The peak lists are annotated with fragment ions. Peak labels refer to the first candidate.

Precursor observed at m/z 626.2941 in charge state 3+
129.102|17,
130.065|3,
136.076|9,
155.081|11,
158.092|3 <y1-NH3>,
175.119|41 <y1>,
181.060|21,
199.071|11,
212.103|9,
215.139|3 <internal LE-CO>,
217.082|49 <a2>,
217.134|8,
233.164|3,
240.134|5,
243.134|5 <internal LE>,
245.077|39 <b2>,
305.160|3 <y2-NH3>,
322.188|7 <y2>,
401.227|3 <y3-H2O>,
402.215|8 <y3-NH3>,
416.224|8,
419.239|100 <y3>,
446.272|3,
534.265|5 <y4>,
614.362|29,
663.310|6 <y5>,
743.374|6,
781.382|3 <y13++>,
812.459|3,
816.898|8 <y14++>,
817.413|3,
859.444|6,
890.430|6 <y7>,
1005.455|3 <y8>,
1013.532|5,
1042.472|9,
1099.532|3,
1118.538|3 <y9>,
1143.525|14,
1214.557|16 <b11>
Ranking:
1. DEATGERLDNLEDPFR 0.99
Modified residues: none; Molecular formula: C78H121N23O31; Calculated mass: 1875.8599 Da; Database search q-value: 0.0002; Precursor neutral mass: 1875.860 Da

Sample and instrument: Sample species: Hyphomicrobium sp. MC8b. The digesting enzyme was trypsin. Note that the instrument was Q Exactive HF.